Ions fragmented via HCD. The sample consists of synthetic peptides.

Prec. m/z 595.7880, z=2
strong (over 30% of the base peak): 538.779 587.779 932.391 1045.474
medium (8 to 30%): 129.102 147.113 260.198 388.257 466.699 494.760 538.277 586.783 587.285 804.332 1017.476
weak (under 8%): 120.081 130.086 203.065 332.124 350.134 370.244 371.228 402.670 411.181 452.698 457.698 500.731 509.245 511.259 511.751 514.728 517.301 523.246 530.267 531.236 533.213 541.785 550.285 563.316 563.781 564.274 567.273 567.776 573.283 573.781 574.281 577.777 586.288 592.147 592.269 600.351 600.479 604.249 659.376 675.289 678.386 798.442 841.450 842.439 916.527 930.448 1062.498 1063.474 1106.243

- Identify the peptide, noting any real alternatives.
  DSFYKSSTQK - very strong

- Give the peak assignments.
  120.081 imm(F), 129.102 y1-H2O, 130.086 y1-NH3, 147.113 y1, 203.065 b2, 332.124 b3-H2O, 350.134 b3, 494.760 y8++, 538.277 y9++, 550.285 y5, 586.783 prec-H2O++, 587.285 prec-NH3++, 678.386 y6, 841.450 y7